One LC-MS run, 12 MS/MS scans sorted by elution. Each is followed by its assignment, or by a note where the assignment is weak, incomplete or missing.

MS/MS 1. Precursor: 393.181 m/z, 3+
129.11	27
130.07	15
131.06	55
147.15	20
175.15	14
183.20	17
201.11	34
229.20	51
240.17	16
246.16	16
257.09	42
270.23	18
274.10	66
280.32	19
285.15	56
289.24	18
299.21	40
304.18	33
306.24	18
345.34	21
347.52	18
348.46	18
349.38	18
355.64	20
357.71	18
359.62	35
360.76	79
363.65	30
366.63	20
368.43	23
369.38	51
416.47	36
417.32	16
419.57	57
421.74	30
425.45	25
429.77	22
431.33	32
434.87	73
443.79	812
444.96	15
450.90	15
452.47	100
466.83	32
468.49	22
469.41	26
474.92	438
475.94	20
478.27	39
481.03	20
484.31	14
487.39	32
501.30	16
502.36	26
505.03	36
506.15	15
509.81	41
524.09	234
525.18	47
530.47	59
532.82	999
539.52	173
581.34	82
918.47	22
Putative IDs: {"LC[Carbamidomethyl]T[Formyl]GHEYAAK": "highly likely"}
Elemental formula: C50H76N14O17S
Bonds covered: 6 of 9
Order not fixed by the main ion series: T3-G4, Y7-A9
Explained peaks: y1+ at 147.15, y4+ at 452.47, y5+ at 581.34, y6++ at 359.62, y9++ at 532.82, b2+ at 274.10, b5++ at 299.21, b6++ at 363.65, y1-H2O+ at 129.11, y2-NH3+ at 201.11, y8-H2O++ at 443.79, y9-H2O++ or y9-NH3++ at 524.09

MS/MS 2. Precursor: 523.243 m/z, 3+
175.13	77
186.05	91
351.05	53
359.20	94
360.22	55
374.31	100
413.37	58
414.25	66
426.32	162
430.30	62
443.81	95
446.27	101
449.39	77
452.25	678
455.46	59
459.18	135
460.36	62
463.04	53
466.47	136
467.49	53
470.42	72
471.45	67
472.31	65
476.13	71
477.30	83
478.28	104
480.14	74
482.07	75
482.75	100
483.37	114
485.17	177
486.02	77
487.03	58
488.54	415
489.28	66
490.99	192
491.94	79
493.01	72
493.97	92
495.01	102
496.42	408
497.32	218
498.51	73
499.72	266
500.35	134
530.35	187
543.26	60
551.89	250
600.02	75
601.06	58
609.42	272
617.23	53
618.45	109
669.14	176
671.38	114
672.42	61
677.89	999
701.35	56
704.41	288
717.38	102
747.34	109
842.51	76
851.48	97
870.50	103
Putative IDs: {"NVHDNHFC[Propionamide]AVNAR": "highly likely"}
Elemental formula: C65H98N24O20S
Bonds covered: 9 of 12
Order not fixed by the main ion series: N1-V2, V10-A12
Explained peaks: y1+ at 175.13, y4+ at 459.18, y5+ at 530.35, y6+ at 704.41, y7+ at 851.48, y7++ at 426.32, y8++ at 495.01, y9++ at 551.89, y10++ at 609.42, y11++ at 677.89, y11+++ at 452.25, b6+ at 717.38, b6++ at 359.20

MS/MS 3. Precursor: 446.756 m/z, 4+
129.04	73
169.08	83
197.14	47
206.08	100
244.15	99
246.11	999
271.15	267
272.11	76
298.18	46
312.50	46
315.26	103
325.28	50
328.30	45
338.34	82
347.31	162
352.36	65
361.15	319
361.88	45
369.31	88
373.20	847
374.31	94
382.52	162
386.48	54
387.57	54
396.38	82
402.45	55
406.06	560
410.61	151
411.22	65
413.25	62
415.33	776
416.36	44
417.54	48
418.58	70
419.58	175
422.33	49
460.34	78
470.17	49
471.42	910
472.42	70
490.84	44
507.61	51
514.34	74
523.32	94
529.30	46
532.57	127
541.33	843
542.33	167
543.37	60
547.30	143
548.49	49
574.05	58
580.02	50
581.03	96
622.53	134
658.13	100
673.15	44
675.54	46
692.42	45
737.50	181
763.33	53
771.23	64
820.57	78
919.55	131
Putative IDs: {"RTDPAT[Dehydrated]PVVKPVPEAPK": "more likely than not", "RT[Dehydrated]DPATPVVKPVPEAPK": "less likely", "RTD[Dehydrated]PATPVVKPVPEAPK": "less likely"}
Localization is not certain.
Explained peaks, assuming the first: y2+ at 244.15, y3+ at 315.26, y7+ at 737.50, y7++ at 369.31, y10++ at 532.57, y11++ at 581.03, y13++ at 658.13, y14+++ at 471.42, b3+ at 373.20, b7++ at 361.15, b8+ at 820.57, b8++ at 410.61, b9+ at 919.55, b9++ at 460.34, b11+++ at 382.52, y3-NH3+ at 298.18, b5++ or y5++ at 271.15, y12+++ or b12+++ at 415.33, b5-H2O+ or y5-H2O+ at 523.32, y5+ or b5+ at 541.33, y12++ or b12++ at 622.53, b3+ isotope at 374.31

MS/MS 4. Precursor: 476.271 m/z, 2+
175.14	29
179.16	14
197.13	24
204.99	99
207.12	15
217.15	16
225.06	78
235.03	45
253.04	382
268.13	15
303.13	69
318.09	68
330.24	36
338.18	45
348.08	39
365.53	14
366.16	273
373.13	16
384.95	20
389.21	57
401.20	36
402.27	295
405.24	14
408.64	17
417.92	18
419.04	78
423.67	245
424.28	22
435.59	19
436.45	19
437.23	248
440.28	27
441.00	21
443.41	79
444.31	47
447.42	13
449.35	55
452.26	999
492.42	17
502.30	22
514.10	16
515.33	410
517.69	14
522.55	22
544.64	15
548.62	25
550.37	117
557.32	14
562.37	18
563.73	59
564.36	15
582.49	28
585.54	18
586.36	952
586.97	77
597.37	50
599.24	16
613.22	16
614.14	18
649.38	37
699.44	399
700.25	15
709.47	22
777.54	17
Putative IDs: {"[Formyl]-SHLAIVQR": "about even", "S[Formyl]HLAIVQR": "less likely"}
Localization is not certain.
Explained peaks, assuming the first: y1+ at 175.14, y2+ at 303.13, y3+ at 402.27, y4+ at 515.33, y5+ at 586.36, y6+ at 699.44, b2+ at 253.04, b3+ at 366.16, b4+ at 437.23, b5+ at 550.37, b6+ at 649.38, b2-H2O+ at 235.03, b3-H2O+ at 348.08, a2+ at 225.06, a3+ at 338.18, y6+ isotope at 700.25

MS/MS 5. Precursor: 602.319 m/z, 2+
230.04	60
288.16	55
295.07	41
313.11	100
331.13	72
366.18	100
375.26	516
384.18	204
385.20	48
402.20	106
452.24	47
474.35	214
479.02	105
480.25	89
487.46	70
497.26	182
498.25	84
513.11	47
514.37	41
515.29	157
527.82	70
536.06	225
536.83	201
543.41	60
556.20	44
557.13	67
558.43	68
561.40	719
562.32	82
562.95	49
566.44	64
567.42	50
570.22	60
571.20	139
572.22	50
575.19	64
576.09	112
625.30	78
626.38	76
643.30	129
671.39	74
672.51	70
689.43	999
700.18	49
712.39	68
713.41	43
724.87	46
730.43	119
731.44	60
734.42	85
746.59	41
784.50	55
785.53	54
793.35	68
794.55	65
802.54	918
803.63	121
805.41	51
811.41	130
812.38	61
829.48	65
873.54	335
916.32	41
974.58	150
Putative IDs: {"NN[Deamidated]TALQSVSLR": "about even", "N[Deamidated]NTALQSVSLR": "about even"}
Localization is not certain.
Explained peaks, assuming the first: y2+ at 288.16, y3+ at 375.26, y4+ at 474.35, y5+ at 561.40, y6+ at 689.43, y7+ at 802.54, y8+ at 873.54, y9+ at 974.58, b2+ at 230.04, b3+ at 331.13, b4+ at 402.20, b5+ at 515.29, b6+ at 643.30, b7+ at 730.43, b8+ at 829.48, y5-H2O+ at 543.41, y6-H2O+ at 671.39, y7-H2O+ at 784.50, y9-H2O++ at 479.02, b3-H2O+ at 313.11, b4-H2O+ at 384.18, b5-H2O+ at 497.26, b6-H2O+ at 625.30, b7-H2O+ at 712.39, b8-H2O+ at 811.41, y5+ isotope at 562.32, b7+ isotope at 731.44, y7+ isotope at 803.63

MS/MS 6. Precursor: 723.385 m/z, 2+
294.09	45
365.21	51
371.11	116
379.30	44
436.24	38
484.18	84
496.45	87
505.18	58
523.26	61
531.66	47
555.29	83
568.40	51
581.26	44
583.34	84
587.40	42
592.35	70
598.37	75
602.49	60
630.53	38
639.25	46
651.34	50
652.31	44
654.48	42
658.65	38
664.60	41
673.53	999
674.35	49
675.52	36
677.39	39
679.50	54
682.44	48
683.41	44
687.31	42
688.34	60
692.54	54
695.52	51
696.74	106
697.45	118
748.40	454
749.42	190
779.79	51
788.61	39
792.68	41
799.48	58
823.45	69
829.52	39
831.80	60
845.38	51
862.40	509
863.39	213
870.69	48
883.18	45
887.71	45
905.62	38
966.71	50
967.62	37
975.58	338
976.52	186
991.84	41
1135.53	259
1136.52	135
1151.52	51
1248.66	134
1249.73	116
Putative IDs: {"VPLC[Carbamidomethyl]INPQSAAFK at M+1": "almost certain"}
Elemental formula: C65H105N17O18S
Bonds covered: 11 of 12
Order not fixed by the main ion series: F12-K13
Explained peaks: y2+ at 294.09, y3+ at 365.21, y4+ at 436.24, y5+ at 523.26, y6+ at 651.34, y7+ at 748.40, y8+ at 862.40, y9+ at 975.58, y10+ at 1135.53, y10++ at 568.40, y11+ at 1248.66, y12++ at 673.53, b5+ at 583.34, b6+ at 697.45, b11+ at 1151.52, y8-NH3+ at 845.38, a5+ at 555.29, y7+ isotope at 749.42, y8+ isotope at 863.39, y9+ isotope at 976.52, y10+ isotope at 1136.52, y11+ isotope at 1249.73

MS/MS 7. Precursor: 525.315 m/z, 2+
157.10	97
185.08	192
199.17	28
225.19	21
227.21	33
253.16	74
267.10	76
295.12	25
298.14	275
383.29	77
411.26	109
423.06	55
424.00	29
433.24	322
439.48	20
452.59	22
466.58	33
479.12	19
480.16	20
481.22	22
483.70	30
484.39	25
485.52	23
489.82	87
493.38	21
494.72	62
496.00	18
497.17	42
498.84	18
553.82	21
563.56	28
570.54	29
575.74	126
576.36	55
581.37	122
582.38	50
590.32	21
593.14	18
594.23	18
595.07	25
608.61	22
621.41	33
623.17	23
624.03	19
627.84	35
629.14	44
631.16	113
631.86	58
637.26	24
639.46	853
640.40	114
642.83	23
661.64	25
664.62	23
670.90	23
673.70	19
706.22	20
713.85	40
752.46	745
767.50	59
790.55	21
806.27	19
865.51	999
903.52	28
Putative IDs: {"ALLLST[Formyl]YIK": "more likely than not", "ALLLS[Formyl]TYIK": "less likely"}
Localization is not certain.
Explained peaks, assuming the first: y5+ at 639.46, y6+ at 752.46, y7+ at 865.51, y7++ at 433.24, y8++ at 489.82, b2+ at 185.08, b3+ at 298.14, b4+ at 411.26, b7+ at 790.55, b8+ at 903.52, a2+ at 157.10, a4+ at 383.29, y5+ isotope at 640.40

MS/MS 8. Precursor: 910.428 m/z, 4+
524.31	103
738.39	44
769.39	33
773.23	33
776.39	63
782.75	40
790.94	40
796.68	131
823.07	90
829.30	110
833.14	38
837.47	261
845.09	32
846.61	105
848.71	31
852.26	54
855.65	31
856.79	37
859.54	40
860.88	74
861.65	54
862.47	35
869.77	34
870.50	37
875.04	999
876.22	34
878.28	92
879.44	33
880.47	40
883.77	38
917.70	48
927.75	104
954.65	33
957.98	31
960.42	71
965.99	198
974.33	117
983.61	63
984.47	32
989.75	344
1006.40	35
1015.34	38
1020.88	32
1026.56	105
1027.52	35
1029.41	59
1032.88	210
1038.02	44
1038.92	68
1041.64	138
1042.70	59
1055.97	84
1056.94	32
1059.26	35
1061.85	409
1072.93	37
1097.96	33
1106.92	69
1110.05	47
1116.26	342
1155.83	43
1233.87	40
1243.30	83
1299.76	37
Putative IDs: {"EYYSEADASHC[Carbamidomethyl]IHQILESVNHIHQHDIVHR at M+1": "highly likely"}
Elemental formula: C157H233N49O50S
Bonds covered: 14 of 29
Order not fixed by the main ion series: E1-Y2, S4-E5, A8-S9, C11-H13, L16-E17, S18-I22, H23-Q24, H25-D26, I27-R30
Explained peaks: y4+ at 524.31, y6+ at 776.39, y8+ at 1041.64, y13++ at 796.68, y15++ at 917.70, y16++ at 974.33, y17++ at 1038.02, y20++ at 1243.30, y20+++ at 829.30, y21+++ at 875.04, y23+++ at 927.75, y24+++ at 965.99, y25+++ at 989.75, y27+++ at 1061.85, y28+++ at 1116.26, b14++ at 846.61, y26+++ or b26-H2O+++ at 1032.88, y8+ isotope at 1042.70

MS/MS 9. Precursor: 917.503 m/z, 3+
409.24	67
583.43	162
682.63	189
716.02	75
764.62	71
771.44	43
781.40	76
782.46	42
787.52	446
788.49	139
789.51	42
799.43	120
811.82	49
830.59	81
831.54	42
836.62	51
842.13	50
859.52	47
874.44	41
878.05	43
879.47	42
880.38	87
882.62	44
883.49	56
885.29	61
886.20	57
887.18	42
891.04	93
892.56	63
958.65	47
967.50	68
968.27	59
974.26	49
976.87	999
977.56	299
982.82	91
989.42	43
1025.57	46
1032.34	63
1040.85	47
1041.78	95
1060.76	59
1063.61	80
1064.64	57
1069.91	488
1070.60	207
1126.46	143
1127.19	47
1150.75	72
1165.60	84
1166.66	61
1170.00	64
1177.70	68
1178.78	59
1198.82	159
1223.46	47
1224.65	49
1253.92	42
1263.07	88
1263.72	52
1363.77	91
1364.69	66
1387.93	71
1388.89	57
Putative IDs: {"LLEGSLGEPAPLPLPT[Dehydrated]PQQPPAGVPHR": "about even"}
Explained peaks: y3+ at 409.24, y8+ at 830.59, y9+ at 958.65, y13+ at 1363.77, y13++ at 682.63, y15++ at 787.52, y17++ at 892.56, y19++ at 976.87, y21++ at 1069.91, y22++ at 1126.46, y23++ at 1170.00, y25++ at 1263.07, b8+ at 799.43, b10+ at 967.50, b12+ at 1177.70, b14+ at 1387.93, y11-H2O+ at 1165.60, b8-H2O+ at 781.40, b8-H2O+ isotope at 782.46, y8+ isotope at 831.54, b12+ isotope at 1178.78, y13+ isotope at 1364.69, b14+ isotope at 1388.89

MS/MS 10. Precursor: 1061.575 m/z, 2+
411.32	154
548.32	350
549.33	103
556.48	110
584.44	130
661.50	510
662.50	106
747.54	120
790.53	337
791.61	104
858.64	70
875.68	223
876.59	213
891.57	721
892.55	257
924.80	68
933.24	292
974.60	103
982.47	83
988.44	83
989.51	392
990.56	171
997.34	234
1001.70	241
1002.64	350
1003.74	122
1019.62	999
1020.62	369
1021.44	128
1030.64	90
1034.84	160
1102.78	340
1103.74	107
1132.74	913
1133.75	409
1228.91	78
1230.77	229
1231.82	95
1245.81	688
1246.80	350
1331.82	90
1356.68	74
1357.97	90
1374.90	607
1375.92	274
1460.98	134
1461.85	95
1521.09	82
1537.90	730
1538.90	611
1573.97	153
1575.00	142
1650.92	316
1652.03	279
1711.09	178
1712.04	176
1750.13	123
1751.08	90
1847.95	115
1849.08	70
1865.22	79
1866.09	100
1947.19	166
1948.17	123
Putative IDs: {"KQDVIYELIQTELHHVR at M+1": "almost certain"}
Elemental formula: C95H153N27O28
Bonds covered: 15 of 16
Order not fixed by the main ion series: H15-V16
Explained peaks: y3+ at 411.32, y4+ at 548.32, y5+ at 661.50, y6+ at 790.53, y7+ at 891.57, y8+ at 1019.62, y9+ at 1132.74, y10+ at 1245.81, y11+ at 1374.90, y12+ at 1537.90, y13+ at 1650.92, y14+ at 1750.13, y14++ at 875.68, y15+ at 1865.22, y15++ at 933.24, y16++ at 997.34, b5+ at 584.44, b6+ at 747.54, b8+ at 989.51, b9+ at 1102.78, b10+ at 1230.77, b11+ at 1331.82, b12+ at 1460.98, b13+ at 1573.97, b14+ at 1711.09, b16+ at 1947.19, y8-H2O+ at 1001.70, y8-NH3+ at 1002.64, y10-NH3+ at 1228.91, y11-H2O+ at 1356.68, b7-H2O+ at 858.64, a5+ at 556.48, y4+ isotope at 549.33, y5+ isotope at 662.50, y6+ isotope at 791.61, y7+ isotope at 892.55, b8+ isotope at 990.56, y8-NH3+ isotope at 1003.74, y8+ isotope at 1020.62, b9+ isotope at 1103.74, y9+ isotope at 1133.75, b10+ isotope at 1231.82, y10+ isotope at 1246.80, y11+ isotope at 1375.92, b12+ isotope at 1461.85, y12+ isotope at 1538.90, b13+ isotope at 1575.00, y13+ isotope at 1652.03, b14+ isotope at 1712.04, y14+ isotope at 1751.08, y15+ isotope at 1866.09, b16+ isotope at 1948.17

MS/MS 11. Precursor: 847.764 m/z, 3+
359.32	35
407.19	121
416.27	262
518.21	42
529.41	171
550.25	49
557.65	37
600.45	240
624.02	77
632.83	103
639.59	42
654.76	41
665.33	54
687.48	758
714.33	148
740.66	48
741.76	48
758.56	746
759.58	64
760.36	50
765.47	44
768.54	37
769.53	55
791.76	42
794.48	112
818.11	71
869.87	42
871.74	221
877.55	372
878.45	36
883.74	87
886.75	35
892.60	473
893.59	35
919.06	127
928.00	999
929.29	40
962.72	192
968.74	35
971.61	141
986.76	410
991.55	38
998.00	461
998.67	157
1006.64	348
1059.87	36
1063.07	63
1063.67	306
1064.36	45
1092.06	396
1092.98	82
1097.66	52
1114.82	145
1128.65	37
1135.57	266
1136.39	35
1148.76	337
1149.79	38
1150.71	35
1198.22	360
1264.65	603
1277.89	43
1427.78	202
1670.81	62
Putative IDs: {"ILQNS[Formyl]HGVEEEYQDLASALGLVK": "about even", "[Formyl]-ILQNSHGVEEEYQDLASALGLVK": "less likely"}
Localization is not certain.
Explained peaks, assuming the first: y3+ at 359.32, y4+ at 416.27, y5+ at 529.41, y6+ at 600.45, y7+ at 687.48, y8+ at 758.56, y9+ at 871.74, y10+ at 986.76, y11+ at 1114.82, y12+ at 1277.89, y12++ at 639.59, y14++ at 768.54, b8+ at 877.55, b9+ at 1006.64, b10+ at 1135.57, b11+ at 1264.65, b11++ at 632.83, b12+ at 1427.78, b12++ at 714.33, b14+ at 1670.81, b15++ at 892.60, b16++ at 928.00, b17++ at 971.61, b19++ at 1063.67, b20++ at 1092.06, b21++ at 1148.76, b22++ at 1198.22, y10-H2O+ at 968.74, y11-NH3+ at 1097.66, b11-H2O++ at 624.02, b13-H2O++ at 769.53, b15-H2O++ at 883.74, b16-H2O++ at 919.06, b17-H2O++ at 962.72, b18-H2O++ at 998.00, b8+ isotope at 878.45, b10+ isotope at 1136.39

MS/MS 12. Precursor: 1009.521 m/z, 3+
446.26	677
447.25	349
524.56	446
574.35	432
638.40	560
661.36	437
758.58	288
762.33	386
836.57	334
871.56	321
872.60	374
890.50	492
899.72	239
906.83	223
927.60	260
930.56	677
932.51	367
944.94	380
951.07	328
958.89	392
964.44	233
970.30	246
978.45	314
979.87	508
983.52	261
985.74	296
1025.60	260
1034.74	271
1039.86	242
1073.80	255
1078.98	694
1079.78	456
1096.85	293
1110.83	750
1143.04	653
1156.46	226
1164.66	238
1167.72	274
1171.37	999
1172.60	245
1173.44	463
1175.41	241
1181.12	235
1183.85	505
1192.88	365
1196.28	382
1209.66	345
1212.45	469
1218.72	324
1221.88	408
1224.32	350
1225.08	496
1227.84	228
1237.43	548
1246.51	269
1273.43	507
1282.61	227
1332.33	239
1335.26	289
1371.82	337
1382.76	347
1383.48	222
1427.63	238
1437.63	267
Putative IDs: unidentified

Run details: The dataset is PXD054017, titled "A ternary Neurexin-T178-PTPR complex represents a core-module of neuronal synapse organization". The study covers Mus musculus and Rattus norvegicus. Sample conditions: material: brain membrane fraction; genotype: NRX3 knockout; treatment: affinity purification with anti-NRX3; method: Orbitrap Elite, CID top10. Enzyme used for proteolysis: trypsin. Fragmentation mode: CID. Fragment masses are of low resolution, good to about 0.5 m/z.